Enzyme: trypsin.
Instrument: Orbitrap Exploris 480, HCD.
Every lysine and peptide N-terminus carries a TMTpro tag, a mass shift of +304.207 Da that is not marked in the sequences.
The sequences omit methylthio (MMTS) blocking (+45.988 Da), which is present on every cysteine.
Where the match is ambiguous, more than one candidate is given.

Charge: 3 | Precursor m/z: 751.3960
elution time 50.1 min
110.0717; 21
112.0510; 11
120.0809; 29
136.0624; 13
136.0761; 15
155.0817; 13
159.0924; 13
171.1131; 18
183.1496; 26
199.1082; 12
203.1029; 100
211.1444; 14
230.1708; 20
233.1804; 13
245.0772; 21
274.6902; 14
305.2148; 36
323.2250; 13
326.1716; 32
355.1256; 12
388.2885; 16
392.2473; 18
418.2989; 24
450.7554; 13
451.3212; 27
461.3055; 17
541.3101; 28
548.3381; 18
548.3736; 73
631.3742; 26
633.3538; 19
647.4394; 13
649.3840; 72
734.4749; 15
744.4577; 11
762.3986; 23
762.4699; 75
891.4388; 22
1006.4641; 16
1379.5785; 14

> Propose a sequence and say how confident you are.
GVGDEEDEDEIIVPK (prob. 99%)

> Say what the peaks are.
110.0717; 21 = ?
112.0510; 11 = ?
120.0809; 29 = ?
136.0624; 13 = ?
136.0761; 15 = ?
155.0817; 13 = ?
159.0924; 13 = ?
171.1131; 18 = ?
183.1496; 26 = ?
199.1082; 12 = ?
203.1029; 100 = ?
211.1444; 14 = ?
230.1708; 20 = ?
233.1804; 13 = ?
245.0772; 21 = ?
274.6902; 14 = y(2)++
305.2148; 36 = tag ion
323.2250; 13 = ?
326.1716; 32 = ?
355.1256; 12 = ?
388.2885; 16 = ?
392.2473; 18 = ?
418.2989; 24 = ?
450.7554; 13 = ?
451.3212; 27 = y(1)
461.3055; 17 = b(2)
541.3101; 28 = ?
548.3381; 18 = ?
548.3736; 73 = y(2)
631.3742; 26 = ?
633.3538; 19 = b(4)
647.4394; 13 = y(3)
649.3840; 72 = ?
734.4749; 15 = ?
744.4577; 11 = ?
762.3986; 23 = b(5)
762.4699; 75 = ?
891.4388; 22 = b(6)
1006.4641; 16 = b(7)
1379.5785; 14 = b(10)